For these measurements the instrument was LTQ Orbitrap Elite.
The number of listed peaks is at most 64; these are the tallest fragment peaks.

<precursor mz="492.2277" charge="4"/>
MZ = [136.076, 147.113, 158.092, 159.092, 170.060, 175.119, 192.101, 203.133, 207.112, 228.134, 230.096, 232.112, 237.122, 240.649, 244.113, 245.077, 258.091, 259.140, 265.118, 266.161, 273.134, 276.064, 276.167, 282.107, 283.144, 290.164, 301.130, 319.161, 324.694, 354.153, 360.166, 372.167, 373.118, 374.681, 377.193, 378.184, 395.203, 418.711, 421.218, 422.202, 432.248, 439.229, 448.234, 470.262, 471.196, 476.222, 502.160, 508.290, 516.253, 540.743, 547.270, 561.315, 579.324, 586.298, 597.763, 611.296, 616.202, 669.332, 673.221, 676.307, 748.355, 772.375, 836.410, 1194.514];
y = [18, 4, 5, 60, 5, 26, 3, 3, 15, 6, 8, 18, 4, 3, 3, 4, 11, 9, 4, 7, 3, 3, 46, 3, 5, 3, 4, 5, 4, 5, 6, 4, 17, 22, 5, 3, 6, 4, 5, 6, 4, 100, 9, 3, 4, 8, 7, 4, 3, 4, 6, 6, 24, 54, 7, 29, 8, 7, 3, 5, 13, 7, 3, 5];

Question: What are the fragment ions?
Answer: imm. Y 136.076; y1-NH3+ 158.092; imm. W 159.092; y1+ 175.119; internal PC[Carbamidomethyl]-CO 230.096; internal YT-CO 237.122; internal DE 245.077; internal PC[Carbamidomethyl] 258.091; y2-NH3+ 259.140; internal YT 265.118; b2+ 266.161; internal NW-CO 273.134; internal C[Carbamidomethyl]D 276.064; y2+ 276.167; b5++ 290.164; internal NW 301.130; internal PC[Carbamidomethyl]D 373.118; b3-H2O+ 377.193; b3+ 395.203; b7++ 418.711; y3-H2O+ 421.218; y3-NH3+ 422.202; y3+ 439.229; b8++ 476.222; internal PC[Carbamidomethyl]DE 502.160; b4+ 508.290; b9++ 540.743; b5-H2O+ 561.315; b5+ 579.324; y4+ 586.298; b10++ 597.763; internal PC[Carbamidomethyl]DEN 616.202; y5+ 772.375; b7+ 836.410; b10+ 1194.514

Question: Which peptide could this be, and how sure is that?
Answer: HKELAPC[Carbamidomethyl]DENWFYTR [99%]